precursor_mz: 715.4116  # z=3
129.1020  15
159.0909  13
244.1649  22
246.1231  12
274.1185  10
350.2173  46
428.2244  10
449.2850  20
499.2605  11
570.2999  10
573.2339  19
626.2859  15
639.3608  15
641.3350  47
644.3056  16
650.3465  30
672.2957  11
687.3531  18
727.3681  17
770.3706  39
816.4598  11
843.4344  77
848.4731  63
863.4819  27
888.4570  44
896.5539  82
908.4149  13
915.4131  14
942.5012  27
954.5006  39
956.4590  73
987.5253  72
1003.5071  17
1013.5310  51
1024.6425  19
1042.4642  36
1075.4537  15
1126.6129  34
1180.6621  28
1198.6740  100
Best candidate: LVHVPLC(cam)SDVKPALQLLNK, probability 90%
Mods: carbamidomethylation on C7
Calculated mass: 2143.2187 Da
Share of listed intensity explained: 25%
Bond coverage: 5 of 18
Order not fixed by the main ion series: L1-H3, P5-V10, P12-Q15, L16-K19
Assignments: y1-H2O at 129.1020, y4++ at 244.1649, b3 at 350.2173, b4 at 449.2850, internal PLC(cam)SD at 573.2339, internal PLC(cam)SDV at 672.2957, y15++ at 848.4731, y8 at 896.5539, b9-H2O at 1003.5071, y9 at 1024.6425
Further peaks fit a co-eluting peptide: SWEDDKQWLWEAAAGSHK [z=3] - b2 at 274.1185, y4 at 428.2244, y5 at 499.2605, y6 at 570.2999, y7 at 641.3350, y8 at 770.3706, y9 at 956.4590

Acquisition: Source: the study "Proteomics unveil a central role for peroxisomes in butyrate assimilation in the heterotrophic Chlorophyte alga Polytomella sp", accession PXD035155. Species: Polytomella sp. SAG 198.80. Experimental condition: strain: SAG 198.80; material: cells; medium: HBP medium with butyrate (1 gC/L); time: exponential growth phase. The peptides result from digestion with trypsin. Instrument used: Q Exactive HF.